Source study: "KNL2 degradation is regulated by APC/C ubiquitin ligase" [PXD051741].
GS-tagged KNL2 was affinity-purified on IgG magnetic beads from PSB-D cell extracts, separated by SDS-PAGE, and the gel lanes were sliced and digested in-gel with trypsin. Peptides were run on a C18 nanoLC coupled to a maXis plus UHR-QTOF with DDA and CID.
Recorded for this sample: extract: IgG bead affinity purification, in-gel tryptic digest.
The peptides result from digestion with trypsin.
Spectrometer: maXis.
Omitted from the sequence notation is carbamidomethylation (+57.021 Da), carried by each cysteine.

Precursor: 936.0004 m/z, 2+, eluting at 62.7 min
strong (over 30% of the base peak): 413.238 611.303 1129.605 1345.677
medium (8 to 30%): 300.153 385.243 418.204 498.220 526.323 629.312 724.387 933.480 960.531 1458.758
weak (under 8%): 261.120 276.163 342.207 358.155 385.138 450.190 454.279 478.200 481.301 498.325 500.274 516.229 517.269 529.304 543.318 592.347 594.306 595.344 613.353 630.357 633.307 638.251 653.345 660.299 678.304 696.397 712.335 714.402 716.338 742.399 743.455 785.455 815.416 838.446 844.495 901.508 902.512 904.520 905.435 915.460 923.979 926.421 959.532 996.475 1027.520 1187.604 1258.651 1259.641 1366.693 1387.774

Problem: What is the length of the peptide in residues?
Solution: Number of residues: 17.

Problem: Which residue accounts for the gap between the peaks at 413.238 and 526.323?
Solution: The match is leucine or isoleucine (L/I): gap 113.085, residue mass 113.084.

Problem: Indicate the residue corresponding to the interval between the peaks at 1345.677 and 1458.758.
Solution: Here the gap is 113.081, a match for leucine or isoleucine (L/I) with its residue mass of 113.084.

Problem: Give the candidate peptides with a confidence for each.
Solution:
1. ADILISEPMGTLLVNER (0.99)

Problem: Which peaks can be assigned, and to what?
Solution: 300.153: b3, 385.243: a4, 413.238: b4, 418.204: y3, 498.325: a5, 517.269: y4, 526.323: b5, 595.344: b6-H2O, 613.353: b6, 630.357: y5, 714.402: a7, 724.387: b7-H2O, 742.399: b7, 844.495: y7, 901.508: y8, 1027.520: b10, 1129.605: y10, 1258.651: y11, 1345.677: y12, 1458.758: y13